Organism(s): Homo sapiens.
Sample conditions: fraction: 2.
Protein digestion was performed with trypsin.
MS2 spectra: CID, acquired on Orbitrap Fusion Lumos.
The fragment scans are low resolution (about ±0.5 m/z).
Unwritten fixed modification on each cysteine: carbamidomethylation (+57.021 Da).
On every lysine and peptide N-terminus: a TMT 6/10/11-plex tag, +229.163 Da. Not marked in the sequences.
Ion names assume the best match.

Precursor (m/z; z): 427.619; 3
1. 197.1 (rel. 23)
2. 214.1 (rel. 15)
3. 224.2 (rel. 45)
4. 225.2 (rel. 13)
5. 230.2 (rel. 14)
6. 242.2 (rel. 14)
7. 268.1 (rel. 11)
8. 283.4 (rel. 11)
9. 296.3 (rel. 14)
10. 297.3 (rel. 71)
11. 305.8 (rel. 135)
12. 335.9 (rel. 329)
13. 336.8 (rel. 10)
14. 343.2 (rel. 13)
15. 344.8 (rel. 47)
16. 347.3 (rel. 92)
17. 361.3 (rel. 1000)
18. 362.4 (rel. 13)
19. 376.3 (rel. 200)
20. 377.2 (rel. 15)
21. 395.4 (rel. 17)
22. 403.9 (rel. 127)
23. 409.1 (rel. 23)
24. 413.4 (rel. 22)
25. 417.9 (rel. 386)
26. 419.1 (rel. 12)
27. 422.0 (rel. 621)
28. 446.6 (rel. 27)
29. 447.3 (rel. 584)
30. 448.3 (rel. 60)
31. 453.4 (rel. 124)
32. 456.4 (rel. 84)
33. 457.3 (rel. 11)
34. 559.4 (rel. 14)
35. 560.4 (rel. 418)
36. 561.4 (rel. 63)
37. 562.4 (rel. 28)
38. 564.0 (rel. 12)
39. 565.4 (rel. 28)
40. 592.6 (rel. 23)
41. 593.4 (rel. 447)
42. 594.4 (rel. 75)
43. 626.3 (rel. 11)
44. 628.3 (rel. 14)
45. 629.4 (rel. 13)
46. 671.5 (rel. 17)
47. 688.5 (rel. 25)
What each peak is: 376.3 y1; 447.3 y2; 224.2 y2²⁺; 560.4 y3; 688.5 y4; 344.8 y4²⁺; 413.4 y5²⁺; 456.4 b2; 593.4 b3; 297.3 b3²⁺; 361.3 b4²⁺; 417.9 b5²⁺; 453.4 b6²⁺; 565.4 a3; 422.0 precursor-H2O³⁺; 377.2 y1+i; 448.3 y2+i; 457.3 b2+i; 561.4 y3+i; 594.4 b3+i
Leading candidate: IIHQLAK
Probability: 0.95
Cleavages seen: 5 of 6
Precursor neutral mass: 1279.835 Da